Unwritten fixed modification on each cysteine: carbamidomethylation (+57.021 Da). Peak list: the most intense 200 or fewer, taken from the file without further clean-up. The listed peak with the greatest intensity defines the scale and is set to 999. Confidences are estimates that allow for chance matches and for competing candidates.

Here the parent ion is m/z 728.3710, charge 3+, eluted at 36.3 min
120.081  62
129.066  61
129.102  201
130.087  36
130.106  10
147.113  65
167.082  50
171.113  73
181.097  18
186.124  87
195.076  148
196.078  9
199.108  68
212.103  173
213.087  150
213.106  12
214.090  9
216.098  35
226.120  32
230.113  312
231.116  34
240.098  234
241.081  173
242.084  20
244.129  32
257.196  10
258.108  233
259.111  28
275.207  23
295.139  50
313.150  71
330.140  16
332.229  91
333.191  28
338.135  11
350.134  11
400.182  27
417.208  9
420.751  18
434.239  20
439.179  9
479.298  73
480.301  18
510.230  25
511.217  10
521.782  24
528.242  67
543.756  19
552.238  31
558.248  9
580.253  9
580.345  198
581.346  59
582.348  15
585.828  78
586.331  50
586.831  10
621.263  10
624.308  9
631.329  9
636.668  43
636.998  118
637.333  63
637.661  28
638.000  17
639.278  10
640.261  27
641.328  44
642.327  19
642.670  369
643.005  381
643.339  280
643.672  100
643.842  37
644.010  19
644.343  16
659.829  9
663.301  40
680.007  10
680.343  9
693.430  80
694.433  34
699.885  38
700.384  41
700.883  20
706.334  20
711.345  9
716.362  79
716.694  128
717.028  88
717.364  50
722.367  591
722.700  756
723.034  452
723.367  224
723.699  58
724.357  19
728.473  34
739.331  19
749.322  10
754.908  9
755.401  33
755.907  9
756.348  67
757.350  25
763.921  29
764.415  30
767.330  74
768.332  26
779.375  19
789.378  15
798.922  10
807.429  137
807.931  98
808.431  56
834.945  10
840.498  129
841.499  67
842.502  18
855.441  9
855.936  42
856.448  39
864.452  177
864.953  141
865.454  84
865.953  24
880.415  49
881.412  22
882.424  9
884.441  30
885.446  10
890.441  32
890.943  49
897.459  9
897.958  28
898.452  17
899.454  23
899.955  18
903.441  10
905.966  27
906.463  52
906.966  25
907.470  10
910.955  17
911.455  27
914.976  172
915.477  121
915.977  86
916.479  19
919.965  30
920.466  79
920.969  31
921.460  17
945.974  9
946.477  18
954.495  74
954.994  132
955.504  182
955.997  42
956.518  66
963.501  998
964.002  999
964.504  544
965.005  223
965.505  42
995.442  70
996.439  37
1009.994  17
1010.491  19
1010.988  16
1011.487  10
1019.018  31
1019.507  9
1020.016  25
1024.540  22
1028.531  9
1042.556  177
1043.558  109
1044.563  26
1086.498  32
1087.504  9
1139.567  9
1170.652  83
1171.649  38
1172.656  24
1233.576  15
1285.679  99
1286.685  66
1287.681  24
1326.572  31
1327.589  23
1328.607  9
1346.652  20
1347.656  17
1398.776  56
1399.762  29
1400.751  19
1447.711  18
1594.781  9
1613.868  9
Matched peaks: y1 +K (147.113), y2 +K (275.207), y3 +G (332.229), y4 +F (479.298), y5 +T (580.345), y6 +I (693.430), y7 +F (840.498), y7(2+) (420.751), y9 +SD (1042.556), y9(2+) (521.782), y10 +K (1170.652), y10(2+) (585.828), y11 +D (1285.679), y12(2+) +I (699.885), y13(2+) +Q (763.921), y14 +S (1613.868), y14(2+) (807.429), y15(2+) +N (864.452), y16(2+) +T (914.976), y17(2+) +P (963.501), y17(3+) (642.670), b2 +QE (258.108), y1-18 (129.102), y1-17 (130.087), y2-18 (257.196), y9-18 (1024.540), y13-18(2+) (754.908), y13-17(2+) (755.401), y14-17(2+) (798.922), y15-18(2+) (855.441), y15-17(2+) (855.936), y16-18(2+) (905.966), y16-17(2+) (906.463), y17-18(2+) (954.495), y17-17(2+) (954.994), y18-17(2+) (1019.507), b2-18 (240.098), b2-17 (241.081), b3-17 (338.135), b4-17 (439.179), b5-18 (552.238), b6-18 (639.278), b6-17 (640.261), b7-18 (767.330), b8-18 (880.415), b9-18 (995.442), b12-17 (1326.572), b12-18(2+) (663.301), b18-18(2+) (1009.994), a2 (230.113), prec-18(3+) (722.367), internal-PT-28 (171.113), internal-PT-18 (181.097), internal-GK (186.124), internal-PT (199.108), internal-TN (216.098), internal-DK (244.129), internal-PTN-18 (295.139), internal-PTN (313.150), internal-NSQ (330.140), internal-FGK (333.191), internal-SDF (350.134), internal-PTNS (400.182), internal-TFGK (434.239), internal-PTNSQ (528.242), internal-PTNSQI (641.328), immonium F (120.081), y1-18 isotope (130.106), a2 isotope (231.116), b2-17 isotope (242.084), b2 isotope (259.111), y4 isotope (480.301), y5 isotope (581.346), y5 2nd isotope (582.348), y10(2+) isotope (586.331), y10(2+) 2nd isotope (586.831), internal-PTNSQI isotope (642.327), y17(3+) isotope (643.005), y17(3+) 2nd isotope (643.339), y17(3+) 3rd isotope (643.672), y6 isotope (694.433), y12(2+) isotope (700.384), y12(2+) 2nd isotope (700.883), prec-18(3+) isotope (722.700), prec-18(3+) 2nd isotope (723.034), prec-18(3+) 3rd isotope (723.367), y13-17(2+) isotope (755.907), b7-18 isotope (768.332), y14(2+) isotope (807.931), y14(2+) 2nd isotope (808.431), y7 isotope (841.499), y7 2nd isotope (842.502), y15(2+) isotope (864.953), y15(2+) 2nd isotope (865.454), y15(2+) 3rd isotope (865.953), b8-18 isotope (881.412), y16-17(2+) isotope (906.966), y16-17(2+) 2nd isotope (907.470), y16(2+) isotope (915.477), y16(2+) 2nd isotope (915.977), y16(2+) 3rd isotope (916.479), y17-17(2+) isotope (955.504), y17-17(2+) 2nd isotope (955.997), y17(2+) isotope (964.002), y17(2+) 2nd isotope (964.504), y17(2+) 3rd isotope (965.005), b9-18 isotope (996.439), b18-18(2+) isotope (1010.491), b18-18(2+) 2nd isotope (1010.988), b18-18(2+) 3rd isotope (1011.487), y9 isotope (1043.558), y9 2nd isotope (1044.563), y10 isotope (1171.649), y10 2nd isotope (1172.656), y11 isotope (1286.685), y11 2nd isotope (1287.681)
Potential peptides: {"QEPTNSQIDKSDFITFGKK": 0.99}
Molecular formula: C96H151N25O33
Mass error: +0.3 ppm
Intensity explained: 81%
Bond coverage: 16 of 18
Order not fixed by the main ion series: Q1-E2, S11-D12

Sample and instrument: The sample was obtained from Homo sapiens. Cleaved with trypsin. Frag. method: HCD.